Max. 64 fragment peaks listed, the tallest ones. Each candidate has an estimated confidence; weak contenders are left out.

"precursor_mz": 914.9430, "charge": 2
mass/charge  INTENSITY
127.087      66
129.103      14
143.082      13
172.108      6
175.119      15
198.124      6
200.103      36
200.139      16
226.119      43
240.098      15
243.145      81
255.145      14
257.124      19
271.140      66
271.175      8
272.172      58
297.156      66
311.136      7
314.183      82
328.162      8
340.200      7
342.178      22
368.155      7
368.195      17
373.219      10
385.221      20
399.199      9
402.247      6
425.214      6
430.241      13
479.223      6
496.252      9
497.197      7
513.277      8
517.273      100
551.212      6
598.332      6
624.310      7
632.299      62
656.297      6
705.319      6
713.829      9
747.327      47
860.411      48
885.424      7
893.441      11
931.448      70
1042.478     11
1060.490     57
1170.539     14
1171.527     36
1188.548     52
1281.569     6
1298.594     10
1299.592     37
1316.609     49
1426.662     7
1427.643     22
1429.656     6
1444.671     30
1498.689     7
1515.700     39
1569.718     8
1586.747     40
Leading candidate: AK[+43.0058]AAQQQEALDDSGTPR
P(correct): 80%
Alternatives: [+43.0058]-AKAAQQQEALDDSGTPR (prob. 10%)
Source protein: SET domain-containing protein (PTSG_06889, F2UF35)
Location: 577-593
Taxon: Salpingoeca rosetta
Observed mass: 1827.871 Da
Ions assigned (top candidate):
ion	m/z
y5	517.273
b3	314.183
b2	243.145
y9	931.448
b3-NH3	297.156
int AAQ	271.140
y6	632.299
y2	272.172
y10	1060.490
y11	1188.548
y12	1316.609
y8	860.411
y7	747.327
b2-NH3	226.119
y15	1586.747
y14	1515.700
y12-NH3	1299.592
int AQ	200.103
y11-NH3	1171.527
y13	1444.671
y13-NH3	1427.643
b4	385.221
int QQ	257.124
b4-NH3	368.195
y1	175.119
y11-H2O	1170.539
y2-NH3	255.145
int AA	143.082
y4	430.241
y10-H2O	1042.478
y12-H2O	1298.594
y3	373.219
b5-NH3	496.252
y13-H2O++	713.829
int AAQQ	399.199
b5	513.277
y15-NH3	1569.718
int AQQ	328.162
y13-H2O	1426.662
y14-NH3	1498.689
b6-NH3	624.310
int AQ-CO	172.108

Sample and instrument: Proteolysis: trypsin.